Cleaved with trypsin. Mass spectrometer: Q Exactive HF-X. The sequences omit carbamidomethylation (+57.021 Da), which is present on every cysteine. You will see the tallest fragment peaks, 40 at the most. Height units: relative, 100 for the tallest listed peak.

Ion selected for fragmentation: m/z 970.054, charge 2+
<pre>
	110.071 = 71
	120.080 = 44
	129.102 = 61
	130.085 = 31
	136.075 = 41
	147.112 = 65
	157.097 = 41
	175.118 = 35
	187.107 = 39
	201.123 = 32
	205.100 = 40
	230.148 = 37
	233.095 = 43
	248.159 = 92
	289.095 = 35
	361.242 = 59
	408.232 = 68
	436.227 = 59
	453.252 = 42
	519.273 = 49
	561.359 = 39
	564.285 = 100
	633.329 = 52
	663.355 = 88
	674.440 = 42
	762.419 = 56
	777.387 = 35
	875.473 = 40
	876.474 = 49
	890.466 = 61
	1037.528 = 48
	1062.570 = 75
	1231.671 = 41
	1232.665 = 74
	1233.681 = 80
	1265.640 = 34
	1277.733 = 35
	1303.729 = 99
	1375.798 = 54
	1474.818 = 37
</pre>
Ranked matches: {"ALNHQVVQFIDLSLITK": "99%"}
PTMs: none; Elemental formula: C89H147N23O25; Backbone bonds with an ion: 10 of 16; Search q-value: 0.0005; Measured neutral mass: 1938.093 Da; Order taken from the database: A1-H4, Q8-F9, I10-D11, S13-L14
Fragment matches: y1 (147.11); y2 (248.16); y3 (361.24); y5 (561.36); y6 (674.44); y12 (1375.80); b4 (436.23); b5 (564.29); b6 (663.36); b7 (762.42); b9^2 (519.27); b11^2 (633.33); y1-H2O (129.10); y1-NH3 (130.09); y2-H2O (230.15); a4 (408.23); LS internal (201.12); imm. H (110.07); imm. F (120.08)